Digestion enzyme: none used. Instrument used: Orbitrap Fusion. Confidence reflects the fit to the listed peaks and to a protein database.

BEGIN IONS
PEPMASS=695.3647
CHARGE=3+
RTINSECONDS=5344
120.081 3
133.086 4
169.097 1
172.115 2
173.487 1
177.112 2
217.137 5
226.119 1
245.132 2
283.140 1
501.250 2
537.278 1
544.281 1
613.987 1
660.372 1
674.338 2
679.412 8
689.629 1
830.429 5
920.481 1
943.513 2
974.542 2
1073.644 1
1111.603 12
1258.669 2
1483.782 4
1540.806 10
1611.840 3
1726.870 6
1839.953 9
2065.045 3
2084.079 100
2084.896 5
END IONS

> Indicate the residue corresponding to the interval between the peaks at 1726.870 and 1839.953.
The spacing of 113.083 matches leucine or isoleucine (L/I), whose residue mass is 113.084.

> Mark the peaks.
m/z 120.081: immonium F
m/z 217.137: a2
m/z 226.119: AGP internal
m/z 245.132: b2
m/z 283.140: GPQ internal
m/z 544.281: b5
m/z 613.987: y18+++
m/z 674.338: y6
m/z 830.429: y8
m/z 920.481: y18++
m/z 943.513: y9
m/z 1111.603: y11
m/z 1258.669: y12
m/z 1483.782: y14
m/z 1540.806: y15
m/z 1611.840: y16
m/z 1726.870: y17
m/z 1839.953: y18
m/z 2084.079: p

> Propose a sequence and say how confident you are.
- MLLDAGPQFPAIGVGSFARH - high, 99%